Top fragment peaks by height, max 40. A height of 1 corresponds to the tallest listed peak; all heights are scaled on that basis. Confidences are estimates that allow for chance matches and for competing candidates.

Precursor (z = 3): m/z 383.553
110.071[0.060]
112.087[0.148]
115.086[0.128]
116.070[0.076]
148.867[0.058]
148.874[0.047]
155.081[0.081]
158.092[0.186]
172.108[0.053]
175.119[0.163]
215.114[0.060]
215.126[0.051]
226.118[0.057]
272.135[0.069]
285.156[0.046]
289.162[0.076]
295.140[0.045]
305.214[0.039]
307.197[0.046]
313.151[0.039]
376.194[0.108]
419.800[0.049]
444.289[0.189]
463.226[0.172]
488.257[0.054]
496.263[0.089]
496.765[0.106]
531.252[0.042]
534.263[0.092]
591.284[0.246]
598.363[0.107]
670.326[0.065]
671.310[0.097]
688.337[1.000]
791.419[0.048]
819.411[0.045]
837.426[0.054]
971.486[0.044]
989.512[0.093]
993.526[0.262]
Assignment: [+304.2071]-RPGASSGGR
Confidence: firm
Close rivals: none in contention
Modifications: a TMTpro tag on the N-terminus
Chemical formula: C40[13C]7H82N16[15N]2O15
Bond coverage: 7 of 8
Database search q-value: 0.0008
Organism: Mus musculus
Measured neutral mass: 1147.637 Da
Annotation: 112.087 R-NH3 immonium | 155.081 PG internal | 158.092 y(1)-NH3 | 175.119 y(1) | 215.114 y(2)-NH3 | 226.118 PGA internal | 272.135 y(3)-NH3 | 289.162 y(3) | 305.214 tag ion | 313.151 PGAS internal | 376.194 y(4) | 463.226 y(5) | 534.263 y(6) | 591.284 y(7) | 598.363 b(3)-NH3 | 670.326 y(8)-H2O | 671.310 y(8)-NH3 | 688.337 y(8)

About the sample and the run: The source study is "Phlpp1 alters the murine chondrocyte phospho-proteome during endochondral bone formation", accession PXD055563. Organism: Mus musculus. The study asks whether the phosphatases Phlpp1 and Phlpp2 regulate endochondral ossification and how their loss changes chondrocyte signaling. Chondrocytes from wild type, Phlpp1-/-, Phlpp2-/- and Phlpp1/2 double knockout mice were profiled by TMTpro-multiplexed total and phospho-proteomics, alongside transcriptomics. Recorded for this sample: material: chondrocytes; extract: total protein (unenriched); fraction: 07. Digested with trypsin. Which instrument? Orbitrap Fusion Lumos.